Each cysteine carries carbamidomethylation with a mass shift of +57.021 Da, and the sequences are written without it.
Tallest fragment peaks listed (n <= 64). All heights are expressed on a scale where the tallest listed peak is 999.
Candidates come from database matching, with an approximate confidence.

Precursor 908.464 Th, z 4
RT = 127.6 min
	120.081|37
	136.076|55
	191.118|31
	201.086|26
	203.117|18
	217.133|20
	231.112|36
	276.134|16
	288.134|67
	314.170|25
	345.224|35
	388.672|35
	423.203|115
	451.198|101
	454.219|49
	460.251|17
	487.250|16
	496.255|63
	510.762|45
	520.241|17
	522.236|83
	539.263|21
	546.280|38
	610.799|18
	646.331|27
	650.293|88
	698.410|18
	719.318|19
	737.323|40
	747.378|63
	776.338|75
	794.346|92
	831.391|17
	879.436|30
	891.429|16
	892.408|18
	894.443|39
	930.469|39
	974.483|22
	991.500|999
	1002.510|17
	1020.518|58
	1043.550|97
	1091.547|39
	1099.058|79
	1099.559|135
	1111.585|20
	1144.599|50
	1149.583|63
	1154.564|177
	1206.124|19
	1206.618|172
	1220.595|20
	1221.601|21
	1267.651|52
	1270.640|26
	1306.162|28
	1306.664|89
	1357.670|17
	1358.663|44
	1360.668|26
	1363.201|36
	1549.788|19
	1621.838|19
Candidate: [Delta:H(2)C(2)]-FGGYAQSGLLAEITPDKAFQDKLYPFTWDAVR
ID confidence: high
Other candidates: none in contention
Monoisotopic mass: 3629.8195 Da | Explained intensity: 75% | Backbone bonds with an ion: 20 of 31 | Protein match: Maltose/maltodextrin-binding periplasmic protein (malE, P0AEX9) | Protein's organism: Escherichia coli
Peak labels:
	120.081|37 Imm-F
	136.076|55 Imm-Y
	191.118|31 ?
	201.086|26 AE internal
	203.117|18 a2+
	217.133|20 ?
	231.112|36 b2+
	276.134|16 FQ internal
	288.134|67 b3+
	314.170|25 LAE internal
	345.224|35 y3+
	388.672|35 ?
	423.203|115 a4+
	451.198|101 b4+
	454.219|49 ?
	460.251|17 y4+
	487.250|16 y8-H2O++
	496.255|63 y8++
	510.762|45 ?
	520.241|17 ?
	522.236|83 b5+
	539.263|21 ?
	546.280|38 ?
	610.799|18 ?
	646.331|27 y5+
	650.293|88 b6+
	698.410|18 ?
	719.318|19 b7-H2O+
	737.323|40 b7+
	747.378|63 y6+
	776.338|75 b8-H2O+
	794.346|92 b8+
	831.391|17 ?
	879.436|30 b17-NH3++
	891.429|16 ?
	892.408|18 ?
	894.443|39 y7+
	930.469|39 ?
	974.483|22 ?
	991.500|999 y8+
	1002.510|17 b10-H2O+
	1020.518|58 b10+
	1043.550|97 ?
	1091.547|39 b11+
	1099.058|79 y18++
	1099.559|135 y18++ isotope
	1111.585|20 ?
	1144.599|50 ?
	1149.583|63 y19++
	1154.564|177 y9+
	1206.124|19 y20++
	1206.618|172 ?
	1220.595|20 b12+
	1221.601|21 b12+ isotope
	1267.651|52 y10+
	1270.640|26 y21++
	1306.162|28 y22++
	1306.664|89 ?
	1357.670|17 ?
	1358.663|44 ?
	1360.668|26 ?
	1363.201|36 ?
	1549.788|19 ?
	1621.838|19 ?

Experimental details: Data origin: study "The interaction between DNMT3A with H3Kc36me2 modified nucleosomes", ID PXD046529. Sample: Homo sapiens. Sample conditions: material: recombinant DNMT3A1 (1-427) in complex with H3Kc36me2 nucleosomes; treatment: EDC/sulfo-NHS cross-linking; extract: gel bands above DNMT3A1 1-427, tryptic digest. The peptides come from proteins digested with trypsin. Acquisition was done on Orbitrap Fusion Lumos.